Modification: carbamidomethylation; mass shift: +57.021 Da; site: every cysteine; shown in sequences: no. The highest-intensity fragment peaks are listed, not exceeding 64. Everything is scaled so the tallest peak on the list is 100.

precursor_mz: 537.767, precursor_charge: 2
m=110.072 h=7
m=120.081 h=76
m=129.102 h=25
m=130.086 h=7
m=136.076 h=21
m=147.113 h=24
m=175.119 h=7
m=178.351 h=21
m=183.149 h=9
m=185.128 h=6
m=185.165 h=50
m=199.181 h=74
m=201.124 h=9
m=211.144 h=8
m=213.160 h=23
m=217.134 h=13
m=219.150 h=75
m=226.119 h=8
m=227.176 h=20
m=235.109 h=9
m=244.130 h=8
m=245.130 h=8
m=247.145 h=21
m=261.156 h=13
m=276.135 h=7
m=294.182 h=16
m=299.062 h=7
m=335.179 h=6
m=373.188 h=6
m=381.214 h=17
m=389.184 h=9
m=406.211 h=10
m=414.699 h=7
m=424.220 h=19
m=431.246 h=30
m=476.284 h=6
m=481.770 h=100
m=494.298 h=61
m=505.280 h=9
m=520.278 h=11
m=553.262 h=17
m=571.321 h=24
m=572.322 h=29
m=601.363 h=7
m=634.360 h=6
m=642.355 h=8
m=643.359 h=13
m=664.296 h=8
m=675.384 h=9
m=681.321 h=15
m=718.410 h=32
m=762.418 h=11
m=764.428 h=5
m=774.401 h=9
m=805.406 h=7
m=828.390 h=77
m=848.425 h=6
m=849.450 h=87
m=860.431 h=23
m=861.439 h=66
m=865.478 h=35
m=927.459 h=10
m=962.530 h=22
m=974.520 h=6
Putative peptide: FVFQEYGGK
Match probability: 0.99
Competing matches: none in contention
Modifications: none; Molecular formula: C52H71N11O14; Monoisotopic mass: 1073.5182 Da; Cleavages seen: 7 of 8; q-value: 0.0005; Order not fixed by the main ion series: none
Marked peaks: y7 (828.39) | imm(F) (120.08) | a2 (219.15) | y1-H2O (129.10) | y1 (147.11) | b2 (247.15) | imm(Y) (136.08) | y4 (424.22) | y5 (553.26) | y6 (681.32) | y3 (261.16) | y4-H2O (406.21) | y8 (927.46) | y3-NH3 (244.13) | y6-NH3 (664.30) | y1-NH3 (130.09) | y7^2+ (414.70)

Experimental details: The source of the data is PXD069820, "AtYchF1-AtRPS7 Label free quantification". organism=Arabidopsis thaliana. Conditions of this sample: material: whole seedlings; time: 11 days old. The digesting enzyme was trypsin. Fragmentation by HCD; spectra measured on Orbitrap Fusion Lumos.